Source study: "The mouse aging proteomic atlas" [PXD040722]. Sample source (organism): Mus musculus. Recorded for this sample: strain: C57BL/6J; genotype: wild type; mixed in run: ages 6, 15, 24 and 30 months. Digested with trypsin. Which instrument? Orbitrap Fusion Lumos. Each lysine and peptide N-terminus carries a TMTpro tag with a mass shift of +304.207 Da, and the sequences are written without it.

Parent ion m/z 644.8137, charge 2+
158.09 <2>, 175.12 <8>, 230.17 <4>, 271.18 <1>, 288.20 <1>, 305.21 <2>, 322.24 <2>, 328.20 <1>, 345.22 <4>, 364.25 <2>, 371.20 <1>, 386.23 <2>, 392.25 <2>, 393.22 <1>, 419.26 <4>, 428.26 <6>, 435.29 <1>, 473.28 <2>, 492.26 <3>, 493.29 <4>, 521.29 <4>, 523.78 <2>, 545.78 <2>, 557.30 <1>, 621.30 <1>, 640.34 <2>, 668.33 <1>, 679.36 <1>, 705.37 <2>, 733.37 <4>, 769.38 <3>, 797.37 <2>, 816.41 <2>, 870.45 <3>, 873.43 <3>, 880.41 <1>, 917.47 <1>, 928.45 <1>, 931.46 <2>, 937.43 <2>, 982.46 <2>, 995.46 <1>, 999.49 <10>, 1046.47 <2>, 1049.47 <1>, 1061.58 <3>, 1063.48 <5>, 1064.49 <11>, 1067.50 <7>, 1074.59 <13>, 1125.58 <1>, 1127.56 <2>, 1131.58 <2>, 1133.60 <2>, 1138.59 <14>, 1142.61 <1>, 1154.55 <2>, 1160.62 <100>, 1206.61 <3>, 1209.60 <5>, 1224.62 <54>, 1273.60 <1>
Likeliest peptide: SEM(ox)EM(ox)GLR - 90%
PTMs: oxidation on M3 and oxidation on M5; Molecular formula: C45[13C]7H90N12[15N]2O19S2; Calculated monoisotopic mass: 1287.6124 Da; Precursor mass error: +0.4 ppm; Bonds covered: 7 of 7
Ions assigned:
- 158.09: y1-17
- 175.12: y1
- 271.18: y2-17
- 288.20: y2
- 305.21: tag ion
- 328.20: y3-17
- 345.22: y3
- 364.25: a1
- 392.25: b1
- 428.26: y4-64
- 492.26: y4
- 493.29: a2
- 521.29: b2
- 557.30: y5-64
- 621.30: y5
- 668.33: b3
- 733.37: b4-64
- 769.38: a4
- 797.37: b4
- 880.41: b5-64
- 937.43: b6-64